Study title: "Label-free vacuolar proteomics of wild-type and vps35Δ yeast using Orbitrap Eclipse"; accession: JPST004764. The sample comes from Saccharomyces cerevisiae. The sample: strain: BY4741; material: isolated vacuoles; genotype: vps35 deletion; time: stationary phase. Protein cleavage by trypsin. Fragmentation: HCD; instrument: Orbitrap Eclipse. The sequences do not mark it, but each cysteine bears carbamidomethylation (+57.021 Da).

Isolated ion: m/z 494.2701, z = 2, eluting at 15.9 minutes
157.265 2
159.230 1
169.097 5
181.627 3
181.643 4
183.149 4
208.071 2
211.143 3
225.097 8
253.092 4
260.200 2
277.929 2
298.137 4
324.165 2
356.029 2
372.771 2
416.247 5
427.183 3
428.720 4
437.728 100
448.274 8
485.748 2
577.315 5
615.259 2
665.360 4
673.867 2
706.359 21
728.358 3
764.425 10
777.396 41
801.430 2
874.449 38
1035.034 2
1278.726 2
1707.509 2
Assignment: IPAEETSLK
Estimated confidence: confident
Alternative assignments: n/a
Mods: none
Formula: C43H74N10O16
Calculated monoisotopic mass: 986.5284 Da
Bonds covered: 5 of 8
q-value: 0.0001
From protein: Vacuolar protein sorting-associated protein 3 (VPS3, P23643)
Protein positions: 756-764
Taxon: Saccharomyces cerevisiae
Measured neutral mass: 986.526 Da
Assignments:
437.728: y8 2+
777.396: y7
874.449: y8
706.359: y6
448.274: y4
577.315: y5
169.097: internal-PA
183.149: a2
298.137: internal-PAE
428.720: y8-H2O 2+
427.183: internal-PAEE
211.143: b2
615.259: internal-PAEETS